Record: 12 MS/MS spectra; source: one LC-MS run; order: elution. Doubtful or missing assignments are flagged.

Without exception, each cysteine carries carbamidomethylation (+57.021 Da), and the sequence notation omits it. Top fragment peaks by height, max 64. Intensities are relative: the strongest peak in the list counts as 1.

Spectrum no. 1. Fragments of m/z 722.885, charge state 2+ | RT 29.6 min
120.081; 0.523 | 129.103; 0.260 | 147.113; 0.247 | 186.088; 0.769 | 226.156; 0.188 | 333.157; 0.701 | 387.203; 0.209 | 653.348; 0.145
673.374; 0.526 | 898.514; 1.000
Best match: ANFVDPKPQAMVK (good)
Chemical formula: C65H105N17O18S
Share of listed intensity explained: 95%
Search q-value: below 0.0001
Ions assigned: immonium F at 120.081, y1-H2O at 129.103, y1 at 147.113, b2 at 186.088, int PK at 226.156, b3 at 333.157, int PKPQAM at 653.348, y6 at 673.374, y8 at 898.514

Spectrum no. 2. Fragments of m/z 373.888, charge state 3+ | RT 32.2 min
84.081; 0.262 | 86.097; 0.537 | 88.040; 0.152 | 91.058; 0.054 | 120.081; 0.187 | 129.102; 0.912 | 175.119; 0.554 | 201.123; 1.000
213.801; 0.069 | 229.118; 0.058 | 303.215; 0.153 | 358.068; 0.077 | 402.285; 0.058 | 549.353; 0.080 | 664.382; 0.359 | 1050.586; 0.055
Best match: DLVKDFVKR (firm)
Chemical formula: C51H86N14O14
Share of listed intensity explained: 74%
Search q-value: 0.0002
Ions assigned: immonium K-NH3 at 84.081, immonium L/I at 86.097, a1 at 88.040, immonium F at 120.081, y1 at 175.119, a2 at 201.123, b2 at 229.118, y2 at 303.215, y3 at 402.285, y4 at 549.353, y5 at 664.382

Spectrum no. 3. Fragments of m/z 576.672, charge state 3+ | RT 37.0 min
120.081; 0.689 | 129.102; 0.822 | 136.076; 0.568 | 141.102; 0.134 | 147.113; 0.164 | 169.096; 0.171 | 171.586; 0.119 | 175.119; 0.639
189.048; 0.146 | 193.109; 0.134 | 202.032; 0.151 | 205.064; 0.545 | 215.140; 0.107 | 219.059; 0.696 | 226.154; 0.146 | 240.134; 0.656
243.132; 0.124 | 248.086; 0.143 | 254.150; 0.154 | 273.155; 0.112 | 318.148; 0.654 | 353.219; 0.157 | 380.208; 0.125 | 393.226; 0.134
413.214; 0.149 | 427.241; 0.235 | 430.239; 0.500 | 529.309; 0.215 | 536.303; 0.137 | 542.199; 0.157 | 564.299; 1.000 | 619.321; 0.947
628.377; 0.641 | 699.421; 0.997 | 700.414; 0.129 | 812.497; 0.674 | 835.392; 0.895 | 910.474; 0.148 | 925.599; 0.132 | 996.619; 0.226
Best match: RAAAGHPAALLAVVPTGR (firm)
Chemical formula: C76H130N26O20
Share of listed intensity explained: 42%
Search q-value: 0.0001
Ions assigned: y1 at 175.119, int PAA at 240.134, int PAAL at 353.219, y4-NH3 at 413.214, b5 at 427.241, y4 at 430.239, y5 at 529.309, a6 at 536.303, b6 at 564.299, y6 at 628.377, y7 at 699.421, y8 at 812.497, y10 at 996.619

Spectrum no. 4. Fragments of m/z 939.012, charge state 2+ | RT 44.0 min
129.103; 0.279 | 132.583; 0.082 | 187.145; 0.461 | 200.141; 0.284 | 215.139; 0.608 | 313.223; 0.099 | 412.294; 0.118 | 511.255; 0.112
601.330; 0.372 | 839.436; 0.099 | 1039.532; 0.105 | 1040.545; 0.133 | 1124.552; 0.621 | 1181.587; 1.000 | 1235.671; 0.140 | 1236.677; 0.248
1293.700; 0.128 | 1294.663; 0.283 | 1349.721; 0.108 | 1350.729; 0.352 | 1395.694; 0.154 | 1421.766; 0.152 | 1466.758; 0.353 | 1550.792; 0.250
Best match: TLIEAGGPVTVTHPEVTR (good)
Chemical formula: C82H137N23O27
Share of listed intensity explained: 27%
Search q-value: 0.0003
Ions assigned: a2 at 187.145, b2 at 215.139, y5 at 601.330, y7 at 839.436, y11 at 1235.671, y13 at 1349.721
Likely interfering peptide: AKIVATLGPATSTYETVR/2 at m/z 939.52, with b2 at 200.141, b3 at 313.223, b4 at 412.294, y10 at 1124.552, y12 at 1294.663

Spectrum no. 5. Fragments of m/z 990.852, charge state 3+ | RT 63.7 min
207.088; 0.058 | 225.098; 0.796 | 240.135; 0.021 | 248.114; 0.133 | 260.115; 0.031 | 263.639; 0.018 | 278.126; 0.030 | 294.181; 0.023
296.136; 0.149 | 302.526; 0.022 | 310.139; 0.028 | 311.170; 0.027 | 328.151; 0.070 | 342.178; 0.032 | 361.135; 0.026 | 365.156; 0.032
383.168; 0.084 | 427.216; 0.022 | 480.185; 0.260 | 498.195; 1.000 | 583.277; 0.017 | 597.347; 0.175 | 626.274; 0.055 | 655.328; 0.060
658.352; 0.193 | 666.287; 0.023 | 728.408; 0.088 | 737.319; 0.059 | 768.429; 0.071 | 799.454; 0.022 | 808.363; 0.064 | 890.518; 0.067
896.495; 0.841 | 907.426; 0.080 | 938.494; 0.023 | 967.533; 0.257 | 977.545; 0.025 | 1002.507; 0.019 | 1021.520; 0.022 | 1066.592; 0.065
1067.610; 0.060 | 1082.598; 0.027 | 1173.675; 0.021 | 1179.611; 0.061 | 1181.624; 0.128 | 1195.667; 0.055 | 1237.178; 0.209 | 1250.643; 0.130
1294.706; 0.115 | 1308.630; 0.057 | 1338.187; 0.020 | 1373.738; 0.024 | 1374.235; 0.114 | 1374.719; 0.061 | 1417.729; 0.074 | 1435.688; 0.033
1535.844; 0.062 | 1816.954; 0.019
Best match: HSASDPAAAVIASAADSPRPVVIEPTTPSR (good)
Chemical formula: C127H208N38O44
Share of listed intensity explained: 57%
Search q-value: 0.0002
Ions assigned: b2-H2O at 207.088, b2 at 225.098, int PAA at 240.135, b3-H2O at 278.126, b3 at 296.136, int EPT-H2O at 310.139, int PAAA at 311.170, int EPT at 328.151, y3-NH3 at 342.178, int SASD at 361.135, b4-H2O at 365.156, b4 at 383.168, b5-H2O at 480.185, b5 at 498.195, y6 at 658.352, b7 at 666.287, b8 at 737.319, y14++ at 768.429, b9 at 808.363, b10 at 907.426, b11-H2O at 1002.507, y11 at 1195.667, y25++ at 1237.178, y26++ at 1294.706, y27++ at 1338.187, y28++ at 1373.738, b16 at 1435.688, y14 at 1535.844

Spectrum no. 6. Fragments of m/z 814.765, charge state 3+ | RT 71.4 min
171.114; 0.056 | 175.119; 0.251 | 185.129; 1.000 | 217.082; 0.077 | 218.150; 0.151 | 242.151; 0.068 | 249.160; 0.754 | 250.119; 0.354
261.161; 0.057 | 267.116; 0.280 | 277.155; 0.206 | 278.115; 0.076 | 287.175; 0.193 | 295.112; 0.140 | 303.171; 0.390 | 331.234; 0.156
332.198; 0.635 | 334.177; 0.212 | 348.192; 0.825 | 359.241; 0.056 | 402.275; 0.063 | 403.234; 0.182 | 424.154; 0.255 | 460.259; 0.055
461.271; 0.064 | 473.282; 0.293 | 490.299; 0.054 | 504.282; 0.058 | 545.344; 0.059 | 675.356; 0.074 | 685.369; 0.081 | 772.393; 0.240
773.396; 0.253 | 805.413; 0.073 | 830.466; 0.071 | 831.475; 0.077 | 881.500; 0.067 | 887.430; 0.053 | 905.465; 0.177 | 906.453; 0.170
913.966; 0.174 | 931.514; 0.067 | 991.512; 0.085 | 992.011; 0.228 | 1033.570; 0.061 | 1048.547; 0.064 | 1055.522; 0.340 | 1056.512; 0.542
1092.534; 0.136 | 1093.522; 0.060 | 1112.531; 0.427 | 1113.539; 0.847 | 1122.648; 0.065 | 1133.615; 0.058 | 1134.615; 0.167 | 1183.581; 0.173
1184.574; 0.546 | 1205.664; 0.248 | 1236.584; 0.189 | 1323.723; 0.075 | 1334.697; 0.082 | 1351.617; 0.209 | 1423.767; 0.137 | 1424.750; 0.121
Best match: ALYIGVSEWTAEQLREGHALAK (good)
Chemical formula: C110H172N30O33
Share of listed intensity explained: 26%
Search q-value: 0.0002
Ions assigned: b2 at 185.129, y2 at 218.150, y3 at 331.234, int YIG at 334.177, b3 at 348.192, y4 at 402.275, b4 at 461.271, y14++ at 805.413, y8 at 881.500, y18++ at 991.512, b19++ at 1056.512, y10 at 1122.648, y13 at 1423.767

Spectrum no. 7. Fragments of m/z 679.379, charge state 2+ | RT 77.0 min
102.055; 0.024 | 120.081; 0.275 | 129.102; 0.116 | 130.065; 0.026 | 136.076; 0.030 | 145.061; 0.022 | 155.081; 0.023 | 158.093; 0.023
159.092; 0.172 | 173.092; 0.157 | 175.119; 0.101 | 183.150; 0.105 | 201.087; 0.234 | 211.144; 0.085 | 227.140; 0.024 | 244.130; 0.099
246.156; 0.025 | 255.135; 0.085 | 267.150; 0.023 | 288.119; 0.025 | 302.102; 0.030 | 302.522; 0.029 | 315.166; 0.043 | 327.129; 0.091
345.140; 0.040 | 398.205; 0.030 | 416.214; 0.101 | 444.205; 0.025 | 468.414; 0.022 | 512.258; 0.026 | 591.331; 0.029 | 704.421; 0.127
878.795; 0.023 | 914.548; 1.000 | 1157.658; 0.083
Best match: AESGVPIIMLTAR (fair); AESGVPILMLTAR (speculative)
Ions assigned under the best match: immonium E at 102.055, int SG at 145.061, y1-NH3 at 158.093, a2 at 173.092, y1 at 175.119, int PI-CO at 183.150, b2 at 201.087, int PI at 211.144, int SGV at 244.130, y2 at 246.156, b3 at 288.119, b4-H2O at 327.129, b4 at 345.140, a5 at 416.214, b5 at 444.205, y5 at 591.331, y8 at 914.548

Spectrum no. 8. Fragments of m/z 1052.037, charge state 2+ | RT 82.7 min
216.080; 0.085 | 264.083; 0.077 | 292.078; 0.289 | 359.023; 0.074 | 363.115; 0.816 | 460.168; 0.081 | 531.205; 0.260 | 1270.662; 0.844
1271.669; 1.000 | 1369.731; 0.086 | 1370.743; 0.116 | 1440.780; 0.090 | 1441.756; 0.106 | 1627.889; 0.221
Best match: CMAISVAVPVGQETADALAAK with an M+1 precursor (good)
Chemical formula: C89H152N24O30S2
Share of listed intensity explained: 80%
Ions assigned: a2 at 264.083, b2 at 292.078, b3 at 363.115, y13 at 1270.662, y13 isotope at 1271.669, y14 at 1369.731, y14 isotope at 1370.743, y15 at 1440.780

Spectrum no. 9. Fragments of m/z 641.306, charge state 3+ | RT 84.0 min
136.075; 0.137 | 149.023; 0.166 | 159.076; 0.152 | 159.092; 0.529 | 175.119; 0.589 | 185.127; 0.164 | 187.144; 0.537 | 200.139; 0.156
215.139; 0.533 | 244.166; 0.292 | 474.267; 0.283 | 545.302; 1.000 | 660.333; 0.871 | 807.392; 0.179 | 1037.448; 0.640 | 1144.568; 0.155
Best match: QDEAKTLVDDFDAAVER (good)
Chemical formula: C81H128N22O32
Share of listed intensity explained: 75%
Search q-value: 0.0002
Ions assigned: y1 at 175.119, int TL-CO at 187.144, int AK at 200.139, int TL at 215.139, y4 at 474.267, y5 at 545.302, y6 at 660.333, y7 at 807.392, y9 at 1037.448

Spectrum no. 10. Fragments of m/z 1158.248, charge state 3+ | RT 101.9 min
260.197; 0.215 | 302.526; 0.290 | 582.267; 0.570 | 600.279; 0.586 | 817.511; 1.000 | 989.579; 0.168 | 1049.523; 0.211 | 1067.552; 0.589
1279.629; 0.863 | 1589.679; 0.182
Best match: HVDTFPGLTVPDPSYHGASYTAAVGDPLAYIIK (tentative)
Ions assigned: y2 at 260.197, b5-H2O at 582.267, b5 at 600.279, y7 at 817.511, y9 at 989.579, b10 at 1067.552, b12 at 1279.629

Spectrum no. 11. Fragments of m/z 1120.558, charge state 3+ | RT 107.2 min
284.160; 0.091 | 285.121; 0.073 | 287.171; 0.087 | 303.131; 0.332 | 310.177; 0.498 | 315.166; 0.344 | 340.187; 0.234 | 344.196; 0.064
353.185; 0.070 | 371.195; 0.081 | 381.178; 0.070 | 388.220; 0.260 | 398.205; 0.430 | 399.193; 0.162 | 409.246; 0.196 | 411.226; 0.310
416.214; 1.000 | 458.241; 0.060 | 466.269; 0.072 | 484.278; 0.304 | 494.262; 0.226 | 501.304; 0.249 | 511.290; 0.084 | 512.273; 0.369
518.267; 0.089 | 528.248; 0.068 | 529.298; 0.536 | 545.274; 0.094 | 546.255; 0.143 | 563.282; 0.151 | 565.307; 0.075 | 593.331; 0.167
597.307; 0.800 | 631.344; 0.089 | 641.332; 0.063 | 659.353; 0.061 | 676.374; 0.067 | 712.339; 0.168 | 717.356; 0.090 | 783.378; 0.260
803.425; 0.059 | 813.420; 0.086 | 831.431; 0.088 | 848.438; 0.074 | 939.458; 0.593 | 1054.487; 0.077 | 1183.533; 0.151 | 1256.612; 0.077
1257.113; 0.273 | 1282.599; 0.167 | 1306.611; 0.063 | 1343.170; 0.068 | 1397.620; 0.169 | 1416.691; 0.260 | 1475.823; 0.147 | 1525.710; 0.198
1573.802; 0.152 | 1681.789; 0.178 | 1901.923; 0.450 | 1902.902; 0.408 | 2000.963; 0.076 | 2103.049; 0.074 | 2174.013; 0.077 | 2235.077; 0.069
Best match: ITSNIFTAPEIATVGYGVKDVEDGVADGMVYK (firm)
Chemical formula: C150H235N35O50S
Share of listed intensity explained: 69%
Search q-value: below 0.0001
Ions assigned: b3-H2O at 284.160, int TSN-H2O at 285.121, int TSN at 303.131, y2 at 310.177, int SNI at 315.166, int PEI at 340.187, a4 at 388.220, b4-H2O at 398.205, b4-NH3 at 399.193, y3 at 409.246, int APEI at 411.226, b4 at 416.214, a5 at 501.304, b5-H2O at 511.290, b5-NH3 at 512.273, b5 at 529.298, y5 at 597.307, b6 at 676.374, y6 at 712.339, y7 at 783.378, b8-NH3 at 831.431, b8 at 848.438, y9 at 939.458, y10 at 1054.487, y11 at 1183.533, y24++ at 1256.612, y12 at 1282.599, y13 at 1397.620, y14 at 1525.710, y16 at 1681.789, y18 at 1901.923, y19 at 2000.963

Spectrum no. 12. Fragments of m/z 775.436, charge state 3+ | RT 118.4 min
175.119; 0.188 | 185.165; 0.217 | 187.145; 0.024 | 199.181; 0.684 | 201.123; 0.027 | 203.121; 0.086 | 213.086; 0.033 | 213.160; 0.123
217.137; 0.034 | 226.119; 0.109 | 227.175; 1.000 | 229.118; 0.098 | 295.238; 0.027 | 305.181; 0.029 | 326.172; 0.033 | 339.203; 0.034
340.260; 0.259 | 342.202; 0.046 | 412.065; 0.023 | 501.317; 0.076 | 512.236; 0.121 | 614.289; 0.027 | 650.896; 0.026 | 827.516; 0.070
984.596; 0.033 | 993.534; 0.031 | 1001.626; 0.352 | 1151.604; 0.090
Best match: ILLVEDEPDLADPLAYLLRR (good)
Chemical formula: C106H174N26O32
Share of listed intensity explained: 85%
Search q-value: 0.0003
Ions assigned: y1 at 175.119, int LV-CO at 185.165, a2 at 199.181, int VE-CO at 201.123, int PD at 213.086, int LV at 213.160, b2 at 227.175, int VE at 229.118, int PDL at 326.172, b3 at 340.260, int LVE at 342.202, y8++ at 501.317, int PDLAD at 512.236, y11++ at 650.896, y8-NH3 at 984.596, y8 at 1001.626

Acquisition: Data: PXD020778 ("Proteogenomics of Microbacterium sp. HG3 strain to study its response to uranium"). organism=Microbacterium sp. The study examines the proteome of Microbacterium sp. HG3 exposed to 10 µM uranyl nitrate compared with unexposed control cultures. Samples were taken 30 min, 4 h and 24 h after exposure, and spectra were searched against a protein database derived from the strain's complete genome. The sample: strain: HG3. The protease here was trypsin. Instrument: Q Exactive HF.